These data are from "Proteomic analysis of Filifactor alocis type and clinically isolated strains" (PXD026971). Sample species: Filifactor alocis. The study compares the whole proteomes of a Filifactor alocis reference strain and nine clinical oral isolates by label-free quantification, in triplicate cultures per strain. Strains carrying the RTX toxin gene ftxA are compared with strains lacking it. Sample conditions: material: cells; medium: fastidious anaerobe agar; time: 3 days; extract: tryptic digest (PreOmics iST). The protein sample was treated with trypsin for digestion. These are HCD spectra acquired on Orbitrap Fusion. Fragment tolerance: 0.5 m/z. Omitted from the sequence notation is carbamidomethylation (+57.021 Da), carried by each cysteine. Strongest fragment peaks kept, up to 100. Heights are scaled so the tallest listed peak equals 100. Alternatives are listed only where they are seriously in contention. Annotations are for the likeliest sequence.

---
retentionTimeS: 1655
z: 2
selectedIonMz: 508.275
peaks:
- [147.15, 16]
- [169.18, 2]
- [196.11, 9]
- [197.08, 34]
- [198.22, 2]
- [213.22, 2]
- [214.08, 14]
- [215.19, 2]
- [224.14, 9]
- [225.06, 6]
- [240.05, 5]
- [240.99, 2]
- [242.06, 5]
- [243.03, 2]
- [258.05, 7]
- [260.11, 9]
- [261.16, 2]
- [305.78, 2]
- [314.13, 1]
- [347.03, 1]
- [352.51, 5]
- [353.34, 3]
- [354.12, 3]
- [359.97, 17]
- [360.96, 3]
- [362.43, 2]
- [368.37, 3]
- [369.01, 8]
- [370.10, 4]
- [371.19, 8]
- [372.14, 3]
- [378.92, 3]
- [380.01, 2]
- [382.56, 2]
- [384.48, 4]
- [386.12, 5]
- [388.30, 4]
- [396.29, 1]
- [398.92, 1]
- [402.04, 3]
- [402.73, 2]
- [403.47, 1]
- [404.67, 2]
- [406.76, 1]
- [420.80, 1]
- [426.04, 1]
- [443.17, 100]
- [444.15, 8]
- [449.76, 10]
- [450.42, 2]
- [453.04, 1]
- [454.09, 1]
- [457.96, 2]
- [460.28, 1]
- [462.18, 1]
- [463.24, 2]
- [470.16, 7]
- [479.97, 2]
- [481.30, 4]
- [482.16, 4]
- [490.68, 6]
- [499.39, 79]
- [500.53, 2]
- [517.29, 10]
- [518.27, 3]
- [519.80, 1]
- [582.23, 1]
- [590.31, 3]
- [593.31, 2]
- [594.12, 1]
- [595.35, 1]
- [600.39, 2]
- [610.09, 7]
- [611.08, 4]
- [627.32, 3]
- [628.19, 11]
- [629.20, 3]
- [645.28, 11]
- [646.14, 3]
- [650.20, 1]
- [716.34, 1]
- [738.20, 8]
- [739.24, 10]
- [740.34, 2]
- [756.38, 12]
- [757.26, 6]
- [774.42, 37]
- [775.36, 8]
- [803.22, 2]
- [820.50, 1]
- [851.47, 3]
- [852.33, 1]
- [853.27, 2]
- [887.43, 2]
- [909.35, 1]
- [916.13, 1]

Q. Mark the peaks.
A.
- 147.15: y1
- 214.08: a2
- 224.14: b2-H2O
- 242.06: b2
- 260.11: y2
- 371.19: b3
- 372.14: b3 isotope
- 388.30: y3
- 481.30: b4-H2O
- 482.16: b4-NH3
- 499.39: p-H2O 2+
- 517.29: y4
- 518.27: y4 isotope
- 627.32: y5-H2O
- 628.19: b5
- 629.20: b5 isotope
- 645.28: y5
- 646.14: y5 isotope
- 739.24: b6-NH3
- 740.34: b6-NH3 isotope
- 756.38: b6
- 757.26: b6 isotope
- 774.42: y6
- 775.36: y6 isotope
- 851.47: b7-H2O

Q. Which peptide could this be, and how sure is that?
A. QIEQEQLK
Posterior probability: 0.99
Lower-ranked matches: none in contention

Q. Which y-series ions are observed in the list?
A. y1, y2, y3, y4, y5 and y6.

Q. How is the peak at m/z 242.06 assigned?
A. m/z 242.06 is assigned as b2, that is, the first 2 residues (QI), charge 1+.

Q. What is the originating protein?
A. Large ribosomal subunit protein bL19 (rplS, D6GTW1), residues 6 to 13.

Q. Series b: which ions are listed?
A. b2, b3, b5 and b6.